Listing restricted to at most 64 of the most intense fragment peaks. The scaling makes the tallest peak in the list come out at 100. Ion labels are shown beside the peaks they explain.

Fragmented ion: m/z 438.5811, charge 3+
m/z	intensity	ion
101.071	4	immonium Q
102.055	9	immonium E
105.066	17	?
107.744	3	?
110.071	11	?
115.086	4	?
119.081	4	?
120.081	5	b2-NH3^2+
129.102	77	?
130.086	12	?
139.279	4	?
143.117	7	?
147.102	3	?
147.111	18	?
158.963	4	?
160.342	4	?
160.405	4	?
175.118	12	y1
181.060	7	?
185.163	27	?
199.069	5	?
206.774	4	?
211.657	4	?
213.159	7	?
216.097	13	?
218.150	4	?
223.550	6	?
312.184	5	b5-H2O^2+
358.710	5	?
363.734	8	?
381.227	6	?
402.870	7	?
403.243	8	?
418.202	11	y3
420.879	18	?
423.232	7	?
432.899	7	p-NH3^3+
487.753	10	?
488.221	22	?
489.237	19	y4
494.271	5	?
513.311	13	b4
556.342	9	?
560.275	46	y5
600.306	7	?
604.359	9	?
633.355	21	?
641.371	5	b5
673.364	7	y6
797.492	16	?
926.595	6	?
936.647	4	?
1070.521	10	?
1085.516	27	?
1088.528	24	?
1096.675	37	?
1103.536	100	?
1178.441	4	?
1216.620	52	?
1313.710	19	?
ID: VREKQLAAENR
Match confidence: firm
Mods: none
Chemical formula: C54H96N20O18
Error: +0.2 ppm
Explained intensity: 17%
Backbone bonds with an ion: 6 of 10
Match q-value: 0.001
Measured neutral mass: 1312.721 Da

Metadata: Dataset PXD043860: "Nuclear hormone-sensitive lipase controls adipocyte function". Sample source (organism): Homo sapiens. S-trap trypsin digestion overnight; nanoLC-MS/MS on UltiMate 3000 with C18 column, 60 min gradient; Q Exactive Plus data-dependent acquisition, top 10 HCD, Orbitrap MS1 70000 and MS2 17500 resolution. Enzyme used for proteolysis: trypsin. Multiply charged fragments may be listed at their singly charged m/z, since the data were charge-deconvoluted.